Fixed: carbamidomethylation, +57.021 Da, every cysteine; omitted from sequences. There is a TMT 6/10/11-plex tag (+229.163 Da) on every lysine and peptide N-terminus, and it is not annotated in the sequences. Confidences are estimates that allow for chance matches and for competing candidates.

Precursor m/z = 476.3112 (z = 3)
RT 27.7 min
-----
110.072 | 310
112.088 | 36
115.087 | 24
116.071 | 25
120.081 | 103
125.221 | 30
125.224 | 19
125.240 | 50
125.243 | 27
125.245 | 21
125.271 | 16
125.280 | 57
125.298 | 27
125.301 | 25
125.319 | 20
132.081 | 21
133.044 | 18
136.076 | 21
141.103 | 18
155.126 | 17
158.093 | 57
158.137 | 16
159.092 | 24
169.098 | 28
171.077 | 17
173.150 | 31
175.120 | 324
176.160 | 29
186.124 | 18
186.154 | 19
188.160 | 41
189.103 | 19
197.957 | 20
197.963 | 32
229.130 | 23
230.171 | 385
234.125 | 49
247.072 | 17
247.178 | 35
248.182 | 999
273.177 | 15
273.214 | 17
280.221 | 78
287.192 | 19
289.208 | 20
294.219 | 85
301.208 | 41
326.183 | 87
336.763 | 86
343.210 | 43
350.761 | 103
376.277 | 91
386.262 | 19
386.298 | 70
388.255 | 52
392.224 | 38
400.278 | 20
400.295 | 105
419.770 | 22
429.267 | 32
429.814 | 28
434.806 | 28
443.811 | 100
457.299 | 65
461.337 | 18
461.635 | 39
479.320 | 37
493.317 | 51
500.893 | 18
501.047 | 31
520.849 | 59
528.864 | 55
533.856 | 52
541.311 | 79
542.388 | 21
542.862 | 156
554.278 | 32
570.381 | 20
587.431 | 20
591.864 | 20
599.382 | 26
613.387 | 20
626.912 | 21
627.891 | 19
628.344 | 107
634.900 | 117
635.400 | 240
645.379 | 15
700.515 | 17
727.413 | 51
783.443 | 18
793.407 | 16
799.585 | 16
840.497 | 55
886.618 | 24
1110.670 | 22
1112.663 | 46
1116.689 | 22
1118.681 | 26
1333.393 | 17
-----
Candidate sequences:
  KLVSPTPAR (firm)
PTMs: only the fixed ones
Formula: C59[13C]8H117N15[15N]2O16
Measured neutral mass: 1425.912 Da
Residues whose order the peaks leave open: P5-T6, P7-A8
What each peak is:
| m/z | ion |
|---|---|
| 175.12 | y1 |
| 343.21 | y3 |
| 541.31 | y5 |
| 628.34 | y6 |
| 727.41 | y7 |
| 840.50 | y8 |
| 587.43 | b1 |
| 294.22 | b1++ |
| 700.52 | b2 |
| 350.76 | b2++ |
| 799.59 | b3 |
| 400.30 | b3++ |
| 886.62 | b4 |
| 443.81 | b4++ |
| 542.86 | b6++ |
| 626.91 | b8++ |
| 158.09 | y1-NH3 |
| 229.13 | y2-NH3 |
| 326.18 | y3-NH3 |
| 434.81 | b4-H2O++ |
| 533.86 | b6-H2O++ |
| 112.09 | R-NH3 immonium |
| 230.17 | cleaved tag |

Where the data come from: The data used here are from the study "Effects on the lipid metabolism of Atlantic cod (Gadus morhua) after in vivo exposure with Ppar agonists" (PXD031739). Sample: Gadus morhua. Conditions of this sample: material: liver. Protease for the digest: trypsin. Acquisition details: instrument Q Exactive, fragmentation HCD.